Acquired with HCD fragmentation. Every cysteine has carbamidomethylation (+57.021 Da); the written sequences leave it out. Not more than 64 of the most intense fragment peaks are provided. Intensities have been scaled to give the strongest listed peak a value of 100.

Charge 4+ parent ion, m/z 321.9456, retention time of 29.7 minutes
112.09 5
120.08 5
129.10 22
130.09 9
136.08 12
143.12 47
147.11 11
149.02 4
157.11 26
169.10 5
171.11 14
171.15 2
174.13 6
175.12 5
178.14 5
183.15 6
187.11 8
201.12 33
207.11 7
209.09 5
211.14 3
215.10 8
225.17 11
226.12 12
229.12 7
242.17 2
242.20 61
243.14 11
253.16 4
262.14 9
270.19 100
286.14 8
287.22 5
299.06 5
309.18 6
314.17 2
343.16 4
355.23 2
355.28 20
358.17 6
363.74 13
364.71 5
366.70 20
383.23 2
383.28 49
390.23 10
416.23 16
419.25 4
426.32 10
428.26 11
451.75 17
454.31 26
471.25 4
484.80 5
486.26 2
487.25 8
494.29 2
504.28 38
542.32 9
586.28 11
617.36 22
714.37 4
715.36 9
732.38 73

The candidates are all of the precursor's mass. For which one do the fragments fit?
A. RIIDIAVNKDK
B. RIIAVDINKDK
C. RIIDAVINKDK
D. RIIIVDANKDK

B
Tally of matched b and y ions: 7 for A, 13 for B, 9 for C and 7 for D.

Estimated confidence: firm, 99%
Matched peaks:
y1: 147.11
y2: 262.14
y3: 390.23
y4: 504.28
y5: 617.36
y5(2+): 309.18
y6: 732.38
y6(2+): 366.70
y7(2+): 416.23
y8(2+): 451.75
b2: 270.19
b3: 383.28
b4: 454.31
y1-18: 129.10
y1-17: 130.09
y3-17(2+): 187.11
y4-18: 486.26
y4-17: 487.25
y6-18: 714.37
y6-17: 715.36
b2-17: 253.16
a2: 242.20
a3: 355.28
a4: 426.32
AV-28 internal: 143.12
AV internal: 171.11
DI-28 internal: 201.12
VD internal: 215.10
DI internal: 229.12
NK internal: 243.14
AVD internal: 286.14
DIN internal: 343.16
NKD internal: 358.17
DINK internal: 471.25
immonium R-17: 112.09